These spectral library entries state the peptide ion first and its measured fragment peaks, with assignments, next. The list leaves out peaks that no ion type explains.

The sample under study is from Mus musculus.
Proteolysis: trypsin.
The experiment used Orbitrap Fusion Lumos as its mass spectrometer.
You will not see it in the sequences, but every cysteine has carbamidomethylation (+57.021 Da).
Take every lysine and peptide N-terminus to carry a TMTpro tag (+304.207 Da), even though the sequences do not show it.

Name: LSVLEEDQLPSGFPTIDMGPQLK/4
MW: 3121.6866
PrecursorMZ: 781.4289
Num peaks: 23
120.080 49 Imm-F
224.103 14 internal PSG-H2O
242.113 14 internal PSG
305.214 44 intact tag
389.182 7 internal PSGF
390.303 11 a1
418.298 45 b1
427.218 15 internal PTID
451.320 100 y1
487.319 7 b2-H2O
505.330 37 b2
564.404 44 y2
576.404 10 a3
586.388 12 b3-H2O
604.398 62 b3
675.436 8 y3-NH3
717.483 42 b4
767.426 10 y11-NH3^2+
789.514 13 y4
846.528 39 b5
977.577 7 y6
1090.594 22 b7
1218.652 9 b8
Probability correct: 99%